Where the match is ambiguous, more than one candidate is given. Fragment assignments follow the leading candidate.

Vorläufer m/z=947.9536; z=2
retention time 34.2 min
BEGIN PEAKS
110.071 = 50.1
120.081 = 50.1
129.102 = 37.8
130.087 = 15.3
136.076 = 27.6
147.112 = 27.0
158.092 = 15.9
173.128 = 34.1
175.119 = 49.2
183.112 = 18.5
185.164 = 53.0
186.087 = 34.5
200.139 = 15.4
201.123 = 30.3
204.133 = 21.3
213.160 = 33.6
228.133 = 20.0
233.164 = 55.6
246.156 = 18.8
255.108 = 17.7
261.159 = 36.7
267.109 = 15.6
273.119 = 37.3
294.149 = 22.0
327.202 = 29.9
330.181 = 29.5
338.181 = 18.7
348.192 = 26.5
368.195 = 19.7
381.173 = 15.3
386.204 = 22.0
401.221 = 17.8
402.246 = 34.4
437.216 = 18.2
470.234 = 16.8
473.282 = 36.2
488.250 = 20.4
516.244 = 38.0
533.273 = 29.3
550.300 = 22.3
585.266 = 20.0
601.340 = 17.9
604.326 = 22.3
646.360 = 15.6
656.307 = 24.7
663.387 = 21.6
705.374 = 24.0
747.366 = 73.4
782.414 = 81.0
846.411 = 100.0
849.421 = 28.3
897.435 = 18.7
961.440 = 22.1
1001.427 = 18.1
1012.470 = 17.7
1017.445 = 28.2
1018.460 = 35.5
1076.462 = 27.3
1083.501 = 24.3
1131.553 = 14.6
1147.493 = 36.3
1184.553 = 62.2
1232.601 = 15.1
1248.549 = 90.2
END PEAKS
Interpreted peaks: 120.08 (imm(F)), 158.09 (y1-NH3), 175.12 (y1), 233.16 (a2), 246.16 (y2), 255.11 (internal-SAN-H2O), 261.16 (b2), 273.12 (internal-SAN), 330.18 (b3-H2O), 348.19 (b3), 386.20 (internal-SANI), 401.22 (b4-H2O), 516.24 (b5-NH3), 533.27 (b5), 646.36 (b6), 782.41 (y7-CH4SO), 846.41 (y7), 897.44 (y8-CH4SO), 961.44 (y8), 1012.47 (y9-CH4SO), 1076.46 (y9), 1083.50 (y10-CH4SO), 1147.49 (y10), 1184.55 (y11-CH4SO), 1248.55 (y11)
Rank 1: LFSANITADDPNEM(ox)IAR selected as M+1 [90%]
Explained intensity: 48%; Bond coverage: 10 of 16

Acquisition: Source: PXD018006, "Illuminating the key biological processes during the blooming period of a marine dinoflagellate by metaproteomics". Source species: Prorocentrum donghaiense. The sample: material: cells (field phytoplankton); setting: coastal sea, dinoflagellate bloom area; extract: tryptic peptides, high-pH reversed-phase fraction. Protease for the digest: trypsin. These are HCD spectra acquired on Q Exactive HF.